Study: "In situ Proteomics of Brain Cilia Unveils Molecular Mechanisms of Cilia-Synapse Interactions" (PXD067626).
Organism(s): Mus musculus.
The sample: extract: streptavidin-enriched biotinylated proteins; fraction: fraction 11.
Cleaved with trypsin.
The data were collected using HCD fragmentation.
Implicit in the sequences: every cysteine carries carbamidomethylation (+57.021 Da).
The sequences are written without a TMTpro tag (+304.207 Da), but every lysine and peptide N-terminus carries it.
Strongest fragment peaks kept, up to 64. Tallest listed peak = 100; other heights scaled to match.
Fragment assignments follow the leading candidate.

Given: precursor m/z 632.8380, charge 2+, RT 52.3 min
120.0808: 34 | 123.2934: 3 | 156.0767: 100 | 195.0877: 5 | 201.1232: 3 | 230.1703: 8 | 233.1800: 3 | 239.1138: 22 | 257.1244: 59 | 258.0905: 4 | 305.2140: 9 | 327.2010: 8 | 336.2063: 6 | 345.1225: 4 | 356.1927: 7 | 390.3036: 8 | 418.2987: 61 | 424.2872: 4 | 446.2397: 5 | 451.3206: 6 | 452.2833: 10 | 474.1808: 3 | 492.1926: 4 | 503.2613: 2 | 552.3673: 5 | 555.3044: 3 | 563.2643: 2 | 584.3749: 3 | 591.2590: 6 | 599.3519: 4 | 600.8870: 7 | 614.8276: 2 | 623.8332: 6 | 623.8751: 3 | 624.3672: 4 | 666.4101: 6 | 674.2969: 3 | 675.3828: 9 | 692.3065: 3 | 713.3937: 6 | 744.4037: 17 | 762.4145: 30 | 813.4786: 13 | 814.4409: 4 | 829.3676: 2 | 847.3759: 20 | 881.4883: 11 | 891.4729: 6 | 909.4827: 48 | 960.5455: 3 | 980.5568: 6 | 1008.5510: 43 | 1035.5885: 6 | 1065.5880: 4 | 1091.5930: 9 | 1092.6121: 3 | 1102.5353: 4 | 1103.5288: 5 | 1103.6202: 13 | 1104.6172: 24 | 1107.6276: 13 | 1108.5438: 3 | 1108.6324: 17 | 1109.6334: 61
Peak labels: 156.0767 y1; 257.1244 y2; 356.1927 y3; 503.2613 y4; 847.3759 y7; 418.2987 b1; 675.3828 b3; 762.4145 b4; 909.4827 b5; 1008.5510 b6; 239.1138 y2-H2O; 829.3676 y7-H2O; 744.4037 b4-H2O; 891.4729 b5-H2O; 1091.5930 b7-H2O; 390.3036 a1; 881.4883 a5; 980.5568 a6; 623.8332 prec-H2O²⁺; 201.1232 internal-VT; 258.0905 internal-PC; 345.1225 internal-PCS; 492.1926 internal-PCSF; 591.2590 internal-PCSFV; 692.3065 internal-PCSFVT; 120.0808 imm. F; 305.2140 whole tag
Candidate peptides:
1. LPCSFVTH, confident
Modified residues: only the fixed ones; Molecular formula: C51[13C]7H90N12[15N]2O15S; Monoisotopic mass: 1263.6606 Da; Measured neutral mass: 1263.661 Da